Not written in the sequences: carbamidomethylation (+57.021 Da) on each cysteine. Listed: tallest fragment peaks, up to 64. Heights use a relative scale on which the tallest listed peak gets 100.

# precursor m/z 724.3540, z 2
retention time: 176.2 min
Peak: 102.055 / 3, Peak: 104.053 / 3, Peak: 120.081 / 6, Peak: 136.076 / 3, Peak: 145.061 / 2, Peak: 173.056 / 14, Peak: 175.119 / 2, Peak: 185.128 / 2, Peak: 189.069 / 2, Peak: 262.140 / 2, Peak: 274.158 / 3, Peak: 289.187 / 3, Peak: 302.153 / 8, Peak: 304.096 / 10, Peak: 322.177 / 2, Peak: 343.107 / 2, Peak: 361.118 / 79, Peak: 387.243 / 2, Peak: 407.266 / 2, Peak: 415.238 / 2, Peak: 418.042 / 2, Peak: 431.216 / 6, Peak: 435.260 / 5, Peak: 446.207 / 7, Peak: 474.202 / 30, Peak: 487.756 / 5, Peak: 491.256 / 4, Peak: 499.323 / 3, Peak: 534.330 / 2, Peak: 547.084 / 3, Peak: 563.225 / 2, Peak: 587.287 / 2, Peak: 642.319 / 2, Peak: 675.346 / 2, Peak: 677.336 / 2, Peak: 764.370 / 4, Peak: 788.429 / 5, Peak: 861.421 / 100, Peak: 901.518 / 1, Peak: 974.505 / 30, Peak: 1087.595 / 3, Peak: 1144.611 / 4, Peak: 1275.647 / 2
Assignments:
175.119,y1
491.256,y5
677.336,y6
764.370,y7
861.421,y8
431.216,y8++
974.505,y9
487.756,y9++
1087.595,y10
1144.611,y11
1275.647,y12
173.056,b1
304.096,b2
361.118,b3
474.202,b4
587.287,b5
343.107,b3-H2O
145.061,a1
446.207,a4
189.069,int. MG
302.153,int. MGI
415.238,int. MGII
102.055,imm. E
104.053,imm. M
Peptide candidates:
1. (carb)-EMGIIPSWGGTTR	99%
Modified residues: carbamylation on the N-terminus; Formula: C62H98N18O20S; Calculated monoisotopic mass: 1446.6925 Da; Intensity explained: 87%; Bond coverage: 9 of 12; Source protein: Ethylmalonyl-CoA decarboxylase (ECHDC1, Q9NTX5); Location: 186-198; Neutral mass: 1446.693 Da

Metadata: Organism of origin: Homo sapiens. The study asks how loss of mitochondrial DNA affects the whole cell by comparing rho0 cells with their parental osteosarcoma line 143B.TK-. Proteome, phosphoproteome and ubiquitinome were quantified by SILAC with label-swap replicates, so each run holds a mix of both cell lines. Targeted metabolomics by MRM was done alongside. The protease used was trypsin. Fragmentation: HCD.